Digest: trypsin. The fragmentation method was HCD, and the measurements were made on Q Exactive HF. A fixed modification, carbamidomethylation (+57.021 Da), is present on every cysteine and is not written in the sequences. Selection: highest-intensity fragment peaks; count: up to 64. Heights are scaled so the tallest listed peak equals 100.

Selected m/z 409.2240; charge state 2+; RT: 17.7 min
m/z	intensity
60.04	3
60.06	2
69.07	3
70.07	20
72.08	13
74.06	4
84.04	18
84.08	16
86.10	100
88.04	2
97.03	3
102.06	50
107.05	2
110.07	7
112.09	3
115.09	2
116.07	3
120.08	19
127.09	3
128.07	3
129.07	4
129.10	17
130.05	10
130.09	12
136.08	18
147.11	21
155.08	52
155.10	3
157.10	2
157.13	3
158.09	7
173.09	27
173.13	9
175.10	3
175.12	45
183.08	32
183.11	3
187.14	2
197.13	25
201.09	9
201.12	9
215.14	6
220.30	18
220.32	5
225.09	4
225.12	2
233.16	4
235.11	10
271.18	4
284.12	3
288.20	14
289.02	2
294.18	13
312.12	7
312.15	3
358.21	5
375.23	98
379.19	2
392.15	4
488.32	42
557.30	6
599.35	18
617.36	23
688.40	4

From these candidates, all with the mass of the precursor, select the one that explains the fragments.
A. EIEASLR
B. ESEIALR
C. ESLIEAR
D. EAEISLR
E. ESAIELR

D - EAEISLR.

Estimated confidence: 99%
Explained peaks:
  60.04 S immonium
  84.04 E-H2O immonium
  86.10 L/I immonium
  102.06 a(1)
  112.09 R-NH3 immonium
  158.09 y(1)-NH3
  173.09 a(2)
  173.13 internal-IS-CO
  175.12 y(1)
  183.08 b(2)-H2O
  183.11 internal-IS-H2O
  201.09 b(2)
  201.12 internal-IS
  271.18 y(2)-NH3
  288.20 y(2)
  312.12 b(3)-H2O
  358.21 y(3)-NH3
  375.23 y(3)
  488.32 y(4)
  599.35 y(5)-H2O
  617.36 y(5)
  688.40 y(6)